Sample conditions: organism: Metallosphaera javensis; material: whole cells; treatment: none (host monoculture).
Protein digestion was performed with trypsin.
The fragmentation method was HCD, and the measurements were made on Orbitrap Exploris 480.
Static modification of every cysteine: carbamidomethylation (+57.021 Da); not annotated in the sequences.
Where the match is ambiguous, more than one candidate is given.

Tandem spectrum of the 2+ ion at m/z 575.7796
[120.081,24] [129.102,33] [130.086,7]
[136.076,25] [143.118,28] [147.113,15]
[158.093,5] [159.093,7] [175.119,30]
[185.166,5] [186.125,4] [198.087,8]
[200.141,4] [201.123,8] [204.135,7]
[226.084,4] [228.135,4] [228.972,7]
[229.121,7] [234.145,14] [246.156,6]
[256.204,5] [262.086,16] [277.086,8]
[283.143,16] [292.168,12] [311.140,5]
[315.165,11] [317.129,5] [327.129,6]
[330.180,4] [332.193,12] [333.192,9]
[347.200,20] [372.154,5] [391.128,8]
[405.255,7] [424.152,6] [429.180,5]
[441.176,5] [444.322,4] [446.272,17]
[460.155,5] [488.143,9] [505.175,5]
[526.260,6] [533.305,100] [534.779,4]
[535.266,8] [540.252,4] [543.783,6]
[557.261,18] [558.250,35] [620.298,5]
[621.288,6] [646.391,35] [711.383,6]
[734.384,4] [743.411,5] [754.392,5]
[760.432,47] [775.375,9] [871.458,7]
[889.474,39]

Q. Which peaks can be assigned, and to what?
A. 533.305 (y5); 760.432 (y7); 889.474 (y8); 646.391 (y6); 175.119 (y1); 347.200 (y3); 446.272 (y4); 262.086 (b3); 315.165 (internal NIS); 488.143 (b5-17); 391.128 (b4); 201.123 (internal IS); 277.086 (internal M[Oxidation]E); 198.087 (b3-64); 871.458 (y8-18); 327.129 (b4-64); 246.156 (y2); 543.783 (prec-64^2); 158.093 (y1-17); 505.175 (b5); 441.176 (b5-64); 743.411 (y7-17); 330.180 (y3-17); 200.141 (internal NI-28); 228.135 (internal NI)

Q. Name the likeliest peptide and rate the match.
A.
1. GGM[Oxidation]ENISVTAR, 99%

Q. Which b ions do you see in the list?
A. b3, b4 and b5.

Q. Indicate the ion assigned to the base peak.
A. The m/z 533.305 peak is y5, meaning the last 5 residues (SVTAR), charge 1+.